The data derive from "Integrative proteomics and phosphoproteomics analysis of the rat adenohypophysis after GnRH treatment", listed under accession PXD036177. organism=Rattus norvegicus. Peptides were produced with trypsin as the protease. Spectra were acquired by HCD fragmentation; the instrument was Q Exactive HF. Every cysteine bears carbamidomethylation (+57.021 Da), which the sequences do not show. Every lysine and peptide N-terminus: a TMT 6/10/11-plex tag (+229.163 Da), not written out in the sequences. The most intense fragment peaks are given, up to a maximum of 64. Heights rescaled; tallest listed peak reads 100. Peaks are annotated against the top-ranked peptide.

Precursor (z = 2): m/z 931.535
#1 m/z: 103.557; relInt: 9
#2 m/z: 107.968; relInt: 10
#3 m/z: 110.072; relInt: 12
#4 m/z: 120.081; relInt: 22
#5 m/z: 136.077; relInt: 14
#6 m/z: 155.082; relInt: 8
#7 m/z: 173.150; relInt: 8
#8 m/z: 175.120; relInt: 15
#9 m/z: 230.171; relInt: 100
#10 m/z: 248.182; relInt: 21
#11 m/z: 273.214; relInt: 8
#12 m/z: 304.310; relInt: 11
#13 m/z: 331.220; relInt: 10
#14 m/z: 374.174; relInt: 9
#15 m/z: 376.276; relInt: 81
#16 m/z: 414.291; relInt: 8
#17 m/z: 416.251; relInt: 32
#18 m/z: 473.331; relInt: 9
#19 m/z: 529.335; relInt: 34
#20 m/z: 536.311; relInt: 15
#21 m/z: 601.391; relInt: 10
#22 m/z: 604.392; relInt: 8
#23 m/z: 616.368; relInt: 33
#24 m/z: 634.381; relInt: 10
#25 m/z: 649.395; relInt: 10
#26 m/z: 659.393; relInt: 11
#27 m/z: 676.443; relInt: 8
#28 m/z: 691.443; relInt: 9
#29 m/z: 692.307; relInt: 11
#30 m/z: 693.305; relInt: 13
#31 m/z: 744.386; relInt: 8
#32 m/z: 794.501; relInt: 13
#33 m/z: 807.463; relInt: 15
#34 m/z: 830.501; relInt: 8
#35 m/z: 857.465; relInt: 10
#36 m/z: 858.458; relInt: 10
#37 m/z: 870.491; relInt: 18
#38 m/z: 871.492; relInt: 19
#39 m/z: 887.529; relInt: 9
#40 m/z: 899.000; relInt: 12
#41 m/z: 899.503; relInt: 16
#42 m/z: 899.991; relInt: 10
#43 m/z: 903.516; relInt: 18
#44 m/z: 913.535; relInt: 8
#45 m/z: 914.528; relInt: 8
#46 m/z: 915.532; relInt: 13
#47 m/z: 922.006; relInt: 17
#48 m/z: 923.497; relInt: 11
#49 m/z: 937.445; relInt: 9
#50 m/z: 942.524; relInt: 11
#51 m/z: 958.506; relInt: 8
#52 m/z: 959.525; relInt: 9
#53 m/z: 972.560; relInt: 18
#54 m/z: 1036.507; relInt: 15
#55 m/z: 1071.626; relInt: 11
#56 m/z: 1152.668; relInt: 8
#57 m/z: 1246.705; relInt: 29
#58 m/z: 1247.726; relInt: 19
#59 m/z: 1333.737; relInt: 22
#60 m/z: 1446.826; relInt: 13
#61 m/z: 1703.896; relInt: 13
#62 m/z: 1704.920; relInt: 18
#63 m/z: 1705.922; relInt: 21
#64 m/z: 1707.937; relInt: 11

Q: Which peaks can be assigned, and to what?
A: 230.171 cleaved tag, 376.276 y1, 416.251 b1, 529.335 b2, 536.311 y2, 616.368 b3, 649.395 y3, 807.463 y5, 903.516 y6-NH3, 914.528 a6, 942.524 b6, 1246.705 y9, 1333.737 y10, 1446.826 y11

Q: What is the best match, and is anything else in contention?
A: WLSPTQLSALCK
How sure: confident

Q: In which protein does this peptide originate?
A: E3 ubiquitin-protein ligase RNF14 (Rnf14, A6J3G1), residues 97 to 108.

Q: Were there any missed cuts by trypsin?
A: The peptide contains none.